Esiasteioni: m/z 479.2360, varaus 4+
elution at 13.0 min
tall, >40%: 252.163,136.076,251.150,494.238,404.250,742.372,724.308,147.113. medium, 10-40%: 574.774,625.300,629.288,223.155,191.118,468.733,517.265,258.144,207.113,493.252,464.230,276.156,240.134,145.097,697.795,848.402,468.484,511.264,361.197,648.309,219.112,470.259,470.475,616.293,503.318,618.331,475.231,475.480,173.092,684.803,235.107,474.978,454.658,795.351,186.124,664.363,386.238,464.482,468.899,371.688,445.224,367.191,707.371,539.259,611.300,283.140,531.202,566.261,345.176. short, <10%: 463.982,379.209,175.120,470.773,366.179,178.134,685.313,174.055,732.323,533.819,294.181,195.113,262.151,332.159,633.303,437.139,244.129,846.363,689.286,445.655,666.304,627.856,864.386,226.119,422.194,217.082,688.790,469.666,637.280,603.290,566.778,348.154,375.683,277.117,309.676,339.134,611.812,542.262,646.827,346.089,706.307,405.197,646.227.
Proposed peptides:
#1 [Carbamyl]-HLQDKTDGKDDDVKEK | 0.55
#2 HLQDK[Carbamyl]TDGKDDDVKEK | 0.40
Same sequence; the site is what is uncertain.
Protein: Pre-mRNA cleavage complex 2 protein Pcf11 (PCF11, O94913)
Position in protein: 407-422
Neutral mass: 1912.915 Da
Assigned peaks under the best match: [(147.113, "y1"), (252.163, "y4^2"), (258.144, "y2-18"), (276.156, "y2"), (309.676, "y5^2"), (345.176, "y9^3"), (346.089, "internal DDD"), (367.191, "y6^2"), (386.238, "y3-18"), (404.250, "y3"), (474.978, "parent-17^4"), (475.231, "parent-17^4 iso1"), (475.480, "parent-17^4 iso2"), (503.318, "y4"), (517.265, "y9^2"), (566.261, "y10-17^2"), (574.774, "y10^2"), (616.293, "y11-18^2"), (625.300, "y11^2"), (648.309, "b5-17"), (697.795, "b12-17^2"), (706.307, "b12^2"), (848.402, "y7"), (864.386, "b7-17")]

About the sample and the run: Sample origin: Homo sapiens. Digestion was done with trypsin. The data were collected using HCD fragmentation.